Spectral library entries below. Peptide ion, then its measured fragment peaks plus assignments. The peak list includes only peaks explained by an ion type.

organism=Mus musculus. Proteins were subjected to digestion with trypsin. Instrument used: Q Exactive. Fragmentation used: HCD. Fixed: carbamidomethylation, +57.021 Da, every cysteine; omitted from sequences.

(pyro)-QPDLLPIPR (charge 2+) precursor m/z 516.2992
482.310 100 y4+
86.097 77 imm L/I
201.124 66 internal-DL-CO
324.120 42 b3+
409.209 39 a4+
209.093 14 b2+
595.396 14 y5+
229.118 13 internal-DL
437.204 12 b4+
272.172 11 y2+
255.146 10 y2-NH3+
88.040 9 imm D
Confidence: high

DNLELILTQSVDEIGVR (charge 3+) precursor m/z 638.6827
688.362 100 y6+
874.461 38 y8+
230.078 36 b2+
787.434 28 y7+
585.294 23 b5+
331.210 22 y3+
469.302 22 internal-LELI
472.205 21 b4+
175.119 16 y1+
Confidence: high